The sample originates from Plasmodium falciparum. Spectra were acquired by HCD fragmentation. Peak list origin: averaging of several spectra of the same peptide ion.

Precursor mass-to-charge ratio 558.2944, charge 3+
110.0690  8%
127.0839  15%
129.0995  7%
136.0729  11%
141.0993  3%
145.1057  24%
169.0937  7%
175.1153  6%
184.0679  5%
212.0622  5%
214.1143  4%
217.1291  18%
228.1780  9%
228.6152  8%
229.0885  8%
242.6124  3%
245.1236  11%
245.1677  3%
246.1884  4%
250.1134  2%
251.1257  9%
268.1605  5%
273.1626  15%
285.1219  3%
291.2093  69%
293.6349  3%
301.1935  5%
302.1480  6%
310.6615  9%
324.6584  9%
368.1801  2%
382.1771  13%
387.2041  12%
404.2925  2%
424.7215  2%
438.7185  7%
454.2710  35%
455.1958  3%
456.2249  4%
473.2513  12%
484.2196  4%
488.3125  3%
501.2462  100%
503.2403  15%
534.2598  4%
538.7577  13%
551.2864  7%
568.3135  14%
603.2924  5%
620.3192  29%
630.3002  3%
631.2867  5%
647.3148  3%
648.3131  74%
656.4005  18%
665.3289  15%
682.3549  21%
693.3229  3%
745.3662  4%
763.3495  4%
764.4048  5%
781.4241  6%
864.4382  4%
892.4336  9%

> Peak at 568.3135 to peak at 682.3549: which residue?
For a gap of 114.0414, the match is asparagine (N), with residue mass 114.0429.

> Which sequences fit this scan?
(+144.10)-QNNFPFVNNYK(+144.10) - firm, 99%

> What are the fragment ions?
* 501.2462 = b3+
* 648.3131 = b4+
* 291.2093 = y1+
* 454.2710 = y2+
* 620.3192 = a4+
* 145.1057 = tag ion
* 682.3549 = y4+
* 217.1291 = internal FP-CO
* 665.3289 = y4-NH3+
* 273.1626 = b1+
* 568.3135 = y3+
* 387.2041 = b2+
* 473.2513 = a3+
* 136.0729 = imm Y
* 245.1236 = internal FP
* 892.4336 = b6+
* 229.0885 = internal NN
* 551.2864 = y3-NH3+
* 781.4241 = y5+
* 764.4048 = y5-NH3+
* 631.2867 = b4-NH3+
* 484.2196 = b3-NH3+
* 214.1143 = internal VN
* 745.3662 = b5+
* 864.4382 = a6+
* 245.1677 = a1+
* 630.3002 = b4-H2O+

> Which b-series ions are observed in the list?
b1, b2, b3, b4, b5 and b6.

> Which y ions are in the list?
y1, y2, y3, y4 and y5.